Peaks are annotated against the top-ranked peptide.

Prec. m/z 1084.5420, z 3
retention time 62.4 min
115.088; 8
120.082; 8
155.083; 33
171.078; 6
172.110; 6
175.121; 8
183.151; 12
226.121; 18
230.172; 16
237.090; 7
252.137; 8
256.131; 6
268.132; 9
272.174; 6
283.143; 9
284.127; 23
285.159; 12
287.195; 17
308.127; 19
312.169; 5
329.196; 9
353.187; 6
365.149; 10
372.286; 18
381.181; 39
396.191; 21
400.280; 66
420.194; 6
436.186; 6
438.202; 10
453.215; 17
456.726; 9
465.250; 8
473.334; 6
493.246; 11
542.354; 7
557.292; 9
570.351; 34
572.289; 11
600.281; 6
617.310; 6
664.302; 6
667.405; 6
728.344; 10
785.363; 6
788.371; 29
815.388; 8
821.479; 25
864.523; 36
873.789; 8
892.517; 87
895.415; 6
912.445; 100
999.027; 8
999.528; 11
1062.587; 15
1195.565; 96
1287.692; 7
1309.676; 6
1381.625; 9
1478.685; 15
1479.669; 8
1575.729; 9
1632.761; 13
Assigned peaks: y1 175.121, y2 272.174, y3 329.196, y5 557.292, y9 815.388, y10 912.445, y10++ 456.726, y13 1195.565, y15 1381.625, y16 1478.685, y17 1575.729, y17++ 788.371, y18 1632.761, b1 287.195, b2 400.280, b4 570.351, b5 667.405, b7 821.479, b8 892.517, b10 1062.587, b12 1287.692, y3-NH3 312.169, y10-NH3 895.415, a2 372.286, a4 542.354, a8 864.523, GP internal 155.083, P[Oxidation]G internal 171.078, PQ internal 226.121, GPP internal 252.137, P[Oxidation]GP internal 268.132, GPQ internal 283.143, PGE internal 284.127, PPGE internal 381.181, P[Oxidation]GPQ internal 396.191, PGEPG internal 438.202, P[Oxidation]GPQG internal 453.215, P[Oxidation]GPPGA internal 493.246, P[Oxidation]GPQGF internal 600.281, imm. F 120.082, intact tag 230.172
Candidate peptides: {"[TMT6plex]-GLP[Oxidation]GPPGAP[Oxidation]GPQGFQGPPGEPGEPGGSGPMGPR": 0.75}

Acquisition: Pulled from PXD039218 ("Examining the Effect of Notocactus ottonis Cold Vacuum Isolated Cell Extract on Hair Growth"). Experimental condition: organism: Mus musculus; material: skin; treatment: vehicle (propylene glycol, ethanol, water); time: 1 week; fraction: 4. Protease used: trypsin. Acquired on Q Exactive with HCD.